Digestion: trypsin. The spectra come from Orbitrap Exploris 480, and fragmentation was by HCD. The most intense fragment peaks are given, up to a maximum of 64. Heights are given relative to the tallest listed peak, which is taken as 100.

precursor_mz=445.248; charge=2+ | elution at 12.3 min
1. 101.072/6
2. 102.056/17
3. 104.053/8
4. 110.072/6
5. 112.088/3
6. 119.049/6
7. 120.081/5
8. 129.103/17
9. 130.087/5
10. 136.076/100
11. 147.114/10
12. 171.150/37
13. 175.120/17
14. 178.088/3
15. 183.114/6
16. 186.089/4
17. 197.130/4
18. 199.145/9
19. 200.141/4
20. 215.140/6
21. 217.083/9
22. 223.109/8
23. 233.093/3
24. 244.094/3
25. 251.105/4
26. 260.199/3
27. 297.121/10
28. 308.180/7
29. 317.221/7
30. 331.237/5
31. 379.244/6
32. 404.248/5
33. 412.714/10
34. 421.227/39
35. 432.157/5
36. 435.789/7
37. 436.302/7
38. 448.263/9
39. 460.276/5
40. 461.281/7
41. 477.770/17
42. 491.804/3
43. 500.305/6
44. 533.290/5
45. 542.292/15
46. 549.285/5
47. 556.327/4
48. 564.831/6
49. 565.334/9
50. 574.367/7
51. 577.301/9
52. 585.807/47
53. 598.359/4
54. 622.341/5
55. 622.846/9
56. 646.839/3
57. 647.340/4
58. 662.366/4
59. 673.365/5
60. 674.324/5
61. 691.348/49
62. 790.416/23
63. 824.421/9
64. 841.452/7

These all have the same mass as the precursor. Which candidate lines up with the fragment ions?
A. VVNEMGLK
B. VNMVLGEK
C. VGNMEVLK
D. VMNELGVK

Answer: A

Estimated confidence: 99%
Peak annotations: 691.348 -> y6, 171.150 -> a2, 790.416 -> y7, 129.103 -> y1-18, 102.056 -> Imm-E, 147.114 -> y1, 577.301 -> y5, 448.263 -> y4, 199.145 -> b2, 104.053 -> Imm-M, 317.221 -> y3, 432.157 -> int NEMG, 130.087 -> y1-17, 674.324 -> y6-17, 260.199 -> y2